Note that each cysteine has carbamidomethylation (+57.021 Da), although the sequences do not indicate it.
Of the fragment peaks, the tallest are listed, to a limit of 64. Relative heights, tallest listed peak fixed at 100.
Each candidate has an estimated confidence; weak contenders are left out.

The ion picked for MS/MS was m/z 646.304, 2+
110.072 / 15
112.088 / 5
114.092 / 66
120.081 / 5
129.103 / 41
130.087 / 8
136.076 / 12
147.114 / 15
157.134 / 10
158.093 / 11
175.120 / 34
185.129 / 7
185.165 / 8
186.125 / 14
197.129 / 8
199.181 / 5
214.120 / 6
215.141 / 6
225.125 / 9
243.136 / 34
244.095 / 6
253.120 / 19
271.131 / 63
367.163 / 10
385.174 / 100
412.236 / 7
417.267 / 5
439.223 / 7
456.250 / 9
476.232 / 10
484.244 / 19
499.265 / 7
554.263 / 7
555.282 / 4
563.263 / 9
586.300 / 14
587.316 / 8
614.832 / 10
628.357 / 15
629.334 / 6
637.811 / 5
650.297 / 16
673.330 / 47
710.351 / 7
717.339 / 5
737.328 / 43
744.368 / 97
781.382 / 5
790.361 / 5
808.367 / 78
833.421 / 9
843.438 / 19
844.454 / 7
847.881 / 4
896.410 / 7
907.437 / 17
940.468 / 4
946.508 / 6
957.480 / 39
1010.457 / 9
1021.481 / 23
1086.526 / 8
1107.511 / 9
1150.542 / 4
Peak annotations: 175.120: y1 +R, 476.232: y4 +GPM(ox), 563.263: y5 +S, 650.297: y6 +S, 737.328: y7 +S, 808.367: y8 +A, 907.437: y9 +V, 1021.481: y10 +N, 271.131: b2 +(ac)-VE, 385.174: b3 +N, 484.244: b4 +V, 555.282: b5 +A, 158.093: y1-NH3, 412.236: y4-CH4SO, 499.265: y5-CH4SO, 586.300: y6-CH4SO, 673.330: y7-CH4SO, 744.368: y8-CH4SO, 790.361: y8-H2O, 843.438: y9-CH4SO, 957.480: y10-CH4SO, 1086.526: y11-CH4SO, 253.120: b2-H2O, 367.163: b3-H2O, 114.092: a1, 243.136: a2, 456.250: a4, 186.125: internal-NV-CO, 214.120: internal-NV, 244.095: internal-EN, 112.088: imm R-NH3
Candidate peptides: {"(ac)-VENVASSSGPM(ox)R": "moderate", "(ac)-VENVASSSGP(ox)MR": "very low"}
From protein: Laminin subunit beta-3 (LAMB3, Q13751)
Measured neutral mass: 1290.593 Da

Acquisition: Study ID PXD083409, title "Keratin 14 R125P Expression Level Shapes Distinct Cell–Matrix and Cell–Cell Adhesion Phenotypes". The specimen is from Homo sapiens. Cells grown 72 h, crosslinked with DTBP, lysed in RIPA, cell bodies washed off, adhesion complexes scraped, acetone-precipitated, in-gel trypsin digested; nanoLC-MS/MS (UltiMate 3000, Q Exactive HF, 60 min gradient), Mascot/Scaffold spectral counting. Conditions of this sample: material: integrin adhesion complexes from keratinocytes; time: 72 h culture; extract: DTBP-crosslinked integrin adhesion complex isolation, in-gel trypsin digestion. The protein sample was treated with trypsin for digestion. Instrument used: Q Exactive HF.